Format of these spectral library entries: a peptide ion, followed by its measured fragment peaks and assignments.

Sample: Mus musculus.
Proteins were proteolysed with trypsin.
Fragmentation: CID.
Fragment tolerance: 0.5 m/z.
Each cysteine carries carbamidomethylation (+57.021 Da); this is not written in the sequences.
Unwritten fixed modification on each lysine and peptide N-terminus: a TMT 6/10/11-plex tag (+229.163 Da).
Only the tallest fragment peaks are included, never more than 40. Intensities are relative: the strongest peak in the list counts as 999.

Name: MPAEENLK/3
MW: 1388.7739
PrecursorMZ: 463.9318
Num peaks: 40
230.11 66
302.27 63 y3^2+
329.83 115 b4^2+
349.25 30
358.33 155
366.79 44 y4^2+
375.16 31
376.22 755 y1
377.04 115 y1 iso1
394.26 183 b5^2+
413.52 39
422.64 32
428.47 45
441.74 28
442.72 76
446.34 80
451.20 261 b6^2+
452.26 419
458.13 279
489.20 104 y2
493.79 66
499.29 236
506.93 27
507.82 999 b7^2+
524.73 29
529.16 60 b3
565.39 97
566.30 130
581.24 27
586.22 77 y3-NH3
603.23 49 y3
608.69 26
617.08 110
618.27 82
658.11 138 b4
659.11 34 b4 iso1
715.20 28
787.19 55 b5
901.22 115 b6
902.24 31 b6 iso1
Match probability: 99%

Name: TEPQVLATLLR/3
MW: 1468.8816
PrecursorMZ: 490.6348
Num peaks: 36
288.15 94 y2
334.66 25 y6-H2O^2+
335.30 13
343.43 168 y6^2+ or b4^2+
376.12 12
384.04 11
392.77 430 b5^2+
401.19 68 y3
402.10 15 y3 iso1
433.92 16
448.39 14
449.26 614 b6^2+
460.22 16
469.94 13
473.11 20
478.76 42
482.08 13
483.75 13
484.65 999
485.66 19
502.20 141 y4
503.18 41 y4 iso1
526.37 25 b8-H2O^2+
535.24 147 b8^2+
555.30 12
573.20 218 y5
574.31 39 y5 iso1
582.73 119 b9-H2O^2+
591.76 63 b9^2+
648.38 54 b10^2+
668.19 11
685.11 62 b4
686.17 165 y6
687.21 24 y6 iso1
784.19 93 b5
785.33 56
Match probability: 99%